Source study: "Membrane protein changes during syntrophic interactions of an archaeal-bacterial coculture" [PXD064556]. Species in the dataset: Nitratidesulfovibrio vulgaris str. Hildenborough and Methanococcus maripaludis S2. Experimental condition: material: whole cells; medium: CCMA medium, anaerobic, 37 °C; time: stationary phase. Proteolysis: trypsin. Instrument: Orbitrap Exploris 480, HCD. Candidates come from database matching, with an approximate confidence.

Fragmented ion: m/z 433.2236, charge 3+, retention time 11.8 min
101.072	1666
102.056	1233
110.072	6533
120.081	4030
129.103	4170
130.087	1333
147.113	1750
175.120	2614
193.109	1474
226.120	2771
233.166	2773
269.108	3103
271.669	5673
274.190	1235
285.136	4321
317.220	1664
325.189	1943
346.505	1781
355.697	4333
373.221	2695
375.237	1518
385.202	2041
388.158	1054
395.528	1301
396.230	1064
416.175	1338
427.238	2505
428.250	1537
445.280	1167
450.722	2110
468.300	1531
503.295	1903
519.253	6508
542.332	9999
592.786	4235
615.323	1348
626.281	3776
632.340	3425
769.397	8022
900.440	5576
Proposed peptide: IFHMHEQTVR - confident
Calculated monoisotopic mass: 1296.6397 Da
Backbone bonds with an ion: 9 of 9
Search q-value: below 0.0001
Source protein: DUF4254 domain-containing protein (DVU_1886, Q72AV4)
Location: 141-150
Protein's organism: Nitratidesulfovibrio vulgaris
Stretches of unproven order: none
Explained peaks: y(1) = 175.12 | y(2) = 274.19 | y(3) = 375.24 | y(4) = 503.30 | y(5) = 632.34 | y(6) = 769.40 | y(6)(2+) = 385.20 | y(7) = 900.44 | y(7)(2+) = 450.72 | y(8)(2+) = 519.25 | y(8)(3+) = 346.51 | y(9)(2+) = 592.79 | y(9)(3+) = 395.53 | a(2) = 233.17 | internal-HM = 269.11 | internal-FH = 285.14 | internal-FHM = 416.18 | imm. Q = 101.07 | imm. E = 102.06 | imm. H = 110.07 | imm. F = 120.08